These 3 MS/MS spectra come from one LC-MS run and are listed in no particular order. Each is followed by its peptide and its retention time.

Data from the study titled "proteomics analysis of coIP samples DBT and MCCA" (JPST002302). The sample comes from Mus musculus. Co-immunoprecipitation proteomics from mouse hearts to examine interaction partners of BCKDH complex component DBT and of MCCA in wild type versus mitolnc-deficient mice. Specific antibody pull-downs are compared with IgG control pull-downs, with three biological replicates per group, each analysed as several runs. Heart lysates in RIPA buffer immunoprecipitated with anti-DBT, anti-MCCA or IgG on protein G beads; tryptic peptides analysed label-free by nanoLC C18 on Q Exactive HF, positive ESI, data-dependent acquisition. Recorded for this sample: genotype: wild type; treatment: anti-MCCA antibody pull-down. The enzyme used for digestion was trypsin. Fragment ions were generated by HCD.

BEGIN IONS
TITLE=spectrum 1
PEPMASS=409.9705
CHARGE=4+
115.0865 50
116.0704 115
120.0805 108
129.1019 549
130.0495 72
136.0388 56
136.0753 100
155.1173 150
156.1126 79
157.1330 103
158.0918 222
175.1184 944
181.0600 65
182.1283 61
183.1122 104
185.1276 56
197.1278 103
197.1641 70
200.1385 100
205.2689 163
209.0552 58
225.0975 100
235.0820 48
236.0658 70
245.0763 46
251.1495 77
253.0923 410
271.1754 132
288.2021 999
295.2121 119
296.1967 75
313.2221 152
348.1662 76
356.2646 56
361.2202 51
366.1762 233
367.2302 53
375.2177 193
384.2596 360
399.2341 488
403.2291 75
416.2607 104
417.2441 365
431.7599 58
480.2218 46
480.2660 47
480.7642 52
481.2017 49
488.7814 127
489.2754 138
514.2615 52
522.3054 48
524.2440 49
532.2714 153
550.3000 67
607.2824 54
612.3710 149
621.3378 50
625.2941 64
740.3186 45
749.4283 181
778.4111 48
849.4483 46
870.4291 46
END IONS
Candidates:
* KALAIDHLNEDQ[+0.9840]LR (0.99)
Annotated peaks:
175.1184 → y1
288.2021 → y2
417.2441 → y3
532.2714 → y4
200.1385 → b2
313.2221 → b3
384.2596 → b4
612.3710 → b6
749.4283 → b7
375.2177 → b7++
431.7599 → b8++
488.7814 → b9++
158.0918 → y1-NH3
271.1754 → y2-NH3
399.2341 → y3-H2O
514.2615 → y4-H2O
870.4291 → y7-H2O
182.1283 → b2-H2O
183.1122 → b2-NH3
295.2121 → b3-H2O
296.1967 → b3-NH3
367.2302 → b4-NH3
480.2660 → b9-NH3++
356.2646 → a4
157.1330 → internal AL-CO
185.1276 → internal AL
225.0975 → internal DH-CO
245.0763 → internal ED
251.1495 → internal HL
253.0923 → internal DH
366.1762 → internal IDH
480.2218 → internal DHLN
480.7642 → b9-NH3++ M+1
Eluted at 17.0 min

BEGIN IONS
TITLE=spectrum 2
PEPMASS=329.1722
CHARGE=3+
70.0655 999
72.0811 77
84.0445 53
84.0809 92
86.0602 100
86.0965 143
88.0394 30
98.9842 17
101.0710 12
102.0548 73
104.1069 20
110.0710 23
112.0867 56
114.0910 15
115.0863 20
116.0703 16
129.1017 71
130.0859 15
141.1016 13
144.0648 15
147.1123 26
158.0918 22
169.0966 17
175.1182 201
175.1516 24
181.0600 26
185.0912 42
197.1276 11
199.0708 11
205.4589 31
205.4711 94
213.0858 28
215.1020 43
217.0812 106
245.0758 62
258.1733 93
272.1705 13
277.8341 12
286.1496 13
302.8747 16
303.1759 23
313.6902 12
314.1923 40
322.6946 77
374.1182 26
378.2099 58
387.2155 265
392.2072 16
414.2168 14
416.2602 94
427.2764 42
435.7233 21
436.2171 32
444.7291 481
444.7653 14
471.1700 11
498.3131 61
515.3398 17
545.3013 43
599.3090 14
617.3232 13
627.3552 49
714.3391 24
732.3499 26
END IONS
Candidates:
* PDEEALRR (0.99)
Annotated peaks:
175.1182 → y1
515.3398 → y4
258.1733 → y4++
322.6946 → y5++
387.2155 → y6++
444.7291 → y7++
213.0858 → b2
471.1700 → b4
158.0918 → y1-NH3
314.1923 → y2-NH3
427.2764 → y3-NH3
498.3131 → y4-NH3
627.3552 → y5-NH3
313.6902 → y5-H2O++
378.2099 → y6-H2O++
435.7233 → y7-H2O++
436.2171 → y7-NH3++
185.0912 → a2
217.0812 → internal DE-CO
245.0758 → internal DE
374.1182 → internal DEE
70.0655 → imm P
84.0445 → imm E-H2O
86.0965 → imm L/I
88.0394 → imm D
102.0548 → imm E
112.0867 → imm R-NH3
Eluted at 6.7 min

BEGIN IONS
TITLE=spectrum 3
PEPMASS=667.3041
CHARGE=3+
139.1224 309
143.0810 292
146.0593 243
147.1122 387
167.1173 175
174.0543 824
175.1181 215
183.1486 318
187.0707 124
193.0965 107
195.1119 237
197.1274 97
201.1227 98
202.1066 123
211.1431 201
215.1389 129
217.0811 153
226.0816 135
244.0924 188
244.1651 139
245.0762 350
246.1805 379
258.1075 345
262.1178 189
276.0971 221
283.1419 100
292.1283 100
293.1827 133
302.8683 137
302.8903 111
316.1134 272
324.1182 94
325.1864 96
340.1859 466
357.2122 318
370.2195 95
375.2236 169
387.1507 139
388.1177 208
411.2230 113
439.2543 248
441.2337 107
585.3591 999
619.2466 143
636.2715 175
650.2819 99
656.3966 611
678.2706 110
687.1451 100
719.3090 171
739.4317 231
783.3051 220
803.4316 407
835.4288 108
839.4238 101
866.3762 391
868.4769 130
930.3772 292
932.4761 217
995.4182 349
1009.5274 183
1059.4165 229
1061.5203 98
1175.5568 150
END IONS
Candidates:
* AAN[+0.9840]EAGYFNEEM[+15.9949]APIEVK (0.98)
Annotated peaks:
147.1122 → y1
246.1805 → y2
375.2236 → y3
585.3591 → y5
293.1827 → y5++
656.3966 → y6
803.4316 → y7
932.4761 → y8
1061.5203 → y9
1175.5568 → y10
143.0810 → b2
258.1075 → b3
387.1507 → b4
678.2706 → b7
357.2122 → y3-H2O
739.4317 → y7-CH4SO
868.4769 → y8-CH4SO
292.1283 → internal AGY
316.1134 → internal AN[+0.9840]E
340.1859 → internal PIE
411.2230 → internal APIE
439.2543 → internal PIEV
Eluted at 22.9 min